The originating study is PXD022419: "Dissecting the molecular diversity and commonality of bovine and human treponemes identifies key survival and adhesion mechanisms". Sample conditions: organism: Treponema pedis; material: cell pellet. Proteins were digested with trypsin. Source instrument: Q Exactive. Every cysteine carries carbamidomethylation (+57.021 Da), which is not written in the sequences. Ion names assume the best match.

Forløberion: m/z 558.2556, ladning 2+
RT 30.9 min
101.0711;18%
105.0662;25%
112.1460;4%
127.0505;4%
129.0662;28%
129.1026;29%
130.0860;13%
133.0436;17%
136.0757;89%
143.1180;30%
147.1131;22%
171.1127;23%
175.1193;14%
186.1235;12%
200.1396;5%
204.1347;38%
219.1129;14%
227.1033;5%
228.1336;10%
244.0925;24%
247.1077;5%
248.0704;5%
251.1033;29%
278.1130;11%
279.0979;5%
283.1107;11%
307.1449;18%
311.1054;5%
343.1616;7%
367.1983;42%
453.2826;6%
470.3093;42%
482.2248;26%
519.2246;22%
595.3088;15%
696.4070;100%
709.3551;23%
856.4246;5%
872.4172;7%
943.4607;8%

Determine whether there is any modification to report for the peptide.
No, there is none to report.

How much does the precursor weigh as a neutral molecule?
1114.497 Da, the result of (m/z minus 1.00728) times 2.

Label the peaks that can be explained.
* 136.0757 = Y immonium
* 367.1983 = y3
* 204.1347 = y2
* 251.1033 = DY-28 internal
* 129.1026 = y1-18
* 129.0662 = b2
* 482.2248 = y4
* 244.0925 = b3
* 709.3551 = y6
* 147.1131 = y1
* 101.0711 = a2
* 595.3088 = y5
* 130.0860 = y1-17
* 186.1235 = y2-18
* 278.1130 = YN internal
* 228.1336 = NL internal
* 872.4172 = y7
* 343.1616 = NLD internal
* 279.0979 = DY internal
* 200.1396 = NL-28 internal

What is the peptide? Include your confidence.
* AGDYNLDYGK 0.99

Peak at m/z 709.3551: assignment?
That peak, m/z 709.3551, is y6: the last 6 residues (NLDYGK), charge 1+.

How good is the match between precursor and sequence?
The expected m/z is 558.2538, making the error +3.2 ppm.

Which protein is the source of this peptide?
Peptide chain release factor 1 (prfA, S6A8L2, Treponema pedis), residues 365 to 374.